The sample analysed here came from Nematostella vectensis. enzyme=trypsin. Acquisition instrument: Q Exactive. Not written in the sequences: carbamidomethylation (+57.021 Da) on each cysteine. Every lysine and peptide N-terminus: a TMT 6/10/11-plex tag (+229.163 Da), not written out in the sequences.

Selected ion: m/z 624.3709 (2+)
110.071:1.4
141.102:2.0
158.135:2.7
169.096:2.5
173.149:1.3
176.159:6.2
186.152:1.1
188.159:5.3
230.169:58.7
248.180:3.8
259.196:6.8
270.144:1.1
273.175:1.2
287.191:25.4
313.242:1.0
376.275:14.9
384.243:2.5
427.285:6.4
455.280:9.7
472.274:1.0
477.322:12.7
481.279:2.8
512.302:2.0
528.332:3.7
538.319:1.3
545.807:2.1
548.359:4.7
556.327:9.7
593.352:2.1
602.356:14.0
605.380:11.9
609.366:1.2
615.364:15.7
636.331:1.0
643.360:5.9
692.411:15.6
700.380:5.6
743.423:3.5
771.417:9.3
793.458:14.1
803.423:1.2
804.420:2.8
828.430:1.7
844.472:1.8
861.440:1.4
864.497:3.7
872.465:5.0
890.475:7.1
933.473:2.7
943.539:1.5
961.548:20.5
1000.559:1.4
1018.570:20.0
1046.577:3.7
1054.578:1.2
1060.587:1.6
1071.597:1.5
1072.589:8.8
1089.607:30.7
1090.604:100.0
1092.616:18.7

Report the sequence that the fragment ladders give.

Precursor m/z = 624.3709, charge = 2+, neutral mass = 1246.727 Da.

y ions: C-terminus first, starting mass water plus a proton (19.018):
y1 376.275: +357.257 = K(+229.16)
y2 477.322: +101.047 = T
y3 548.359: +71.037 = A
y4 605.380: +57.021 = G
y5 692.411: +87.031 = S
y6 793.458: +101.047 = T
y7 864.497: +71.039 = A
y8 961.548: +97.051 = P
Going from the last y ion to the whole peptide (MH+): 286.19 = G with the terminal +229.16

Start at 1.007 (a proton) and follow the b series from the N-terminus:
b1 287.191: +286.184 = G with the terminal +229.16
b2 384.243: +97.052 = P
b3 455.280: +71.037 = A
b4 556.327: +101.047 = T
b5 643.360: +87.033 = S
b6 700.380: +57.020 = G
b7 771.417: +71.037 = A
b8 872.465: +101.048 = T
Spacing between the final b ion and MH+ minus water: 357.26 = K(+229.16)

The matching sequence is GPATSGATK, which has a calculated mass of 1246.729 Da.

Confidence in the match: confident
Interpreted peaks: 230.169: whole tag, 287.191: b1, 961.548: y8, 615.364: p-H2O²⁺, 692.411: y5, 376.275: y1, 793.458: y6, 477.322: y2, 605.380: y4, 455.280: b3, 556.327: b4, 771.417: b7, 259.196: a1, 427.285: a3, 643.360: b5, 700.380: b6, 872.465: b8, 548.359: y3, 864.497: y7, 528.332: a4, 743.423: a7, 481.279: y8²⁺, 384.243: b2, 844.472: a8, 943.539: y8-H2O, 538.319: b4-H2O, 270.144: int(PAT), 472.274: y8-H2O²⁺